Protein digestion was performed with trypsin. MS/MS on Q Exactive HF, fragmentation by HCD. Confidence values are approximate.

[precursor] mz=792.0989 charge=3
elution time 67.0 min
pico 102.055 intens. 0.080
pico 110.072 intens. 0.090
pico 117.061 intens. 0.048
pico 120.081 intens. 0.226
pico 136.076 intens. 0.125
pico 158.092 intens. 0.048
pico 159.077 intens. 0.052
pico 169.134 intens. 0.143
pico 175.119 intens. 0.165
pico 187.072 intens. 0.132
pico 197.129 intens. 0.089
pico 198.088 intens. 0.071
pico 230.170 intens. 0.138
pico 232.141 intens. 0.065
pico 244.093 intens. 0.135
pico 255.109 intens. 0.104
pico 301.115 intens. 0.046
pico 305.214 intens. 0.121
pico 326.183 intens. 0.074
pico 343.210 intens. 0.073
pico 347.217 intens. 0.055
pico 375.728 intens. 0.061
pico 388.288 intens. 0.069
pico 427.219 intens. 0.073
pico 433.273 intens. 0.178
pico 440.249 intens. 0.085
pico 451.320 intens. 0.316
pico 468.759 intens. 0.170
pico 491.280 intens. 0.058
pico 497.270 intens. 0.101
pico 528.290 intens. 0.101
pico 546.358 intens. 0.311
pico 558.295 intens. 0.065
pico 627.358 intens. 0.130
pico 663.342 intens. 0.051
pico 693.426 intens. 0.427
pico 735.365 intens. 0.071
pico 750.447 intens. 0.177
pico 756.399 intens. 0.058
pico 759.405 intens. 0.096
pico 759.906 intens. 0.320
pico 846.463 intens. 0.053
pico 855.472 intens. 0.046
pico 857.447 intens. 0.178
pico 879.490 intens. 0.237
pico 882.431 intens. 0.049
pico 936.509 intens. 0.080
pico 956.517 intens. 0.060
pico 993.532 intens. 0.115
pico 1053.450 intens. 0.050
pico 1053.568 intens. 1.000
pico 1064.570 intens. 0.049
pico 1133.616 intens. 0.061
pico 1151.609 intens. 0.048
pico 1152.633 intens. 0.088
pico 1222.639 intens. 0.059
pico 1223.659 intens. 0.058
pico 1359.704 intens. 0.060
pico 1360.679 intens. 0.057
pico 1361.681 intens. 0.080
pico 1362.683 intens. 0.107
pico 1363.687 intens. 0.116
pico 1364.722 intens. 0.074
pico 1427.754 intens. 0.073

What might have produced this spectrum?
[+304.2071]-QLFGEGGASAVPVTEVGQPAR
Estimated probability: 99%
Other candidates: none

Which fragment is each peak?
1053.57 y10; 693.43 b3; 546.36 b2; 879.49 b5; 120.08 immonium F; 433.27 b1; 857.45 y8; 750.45 b4; 175.12 y1; 169.13 int. VP-CO; 244.09 int. GEG; 187.07 int. GE; 627.36 y6; 305.21 cleaved tag; 993.53 b7; 528.29 y5; 197.13 int. VP; 1152.63 y11; 102.06 immonium E; 936.51 b6; 1364.72 y14-NH3; 326.18 y3-NH3; 343.21 y3; 427.22 int. PVTE; 956.52 y9; 1222.64 b10; 756.40 y7; 159.08 int. AS; 1064.57 b8; 1151.61 b9; 158.09 y1-NH3; 301.12 int. GEGG

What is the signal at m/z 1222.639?
Identity of m/z 1222.639: b10 - the first 10 residues (QLFGEGGASA), charge 1+.

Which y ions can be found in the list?
y1, y3, y5, y6, y7, y8, y9, y10 and y11.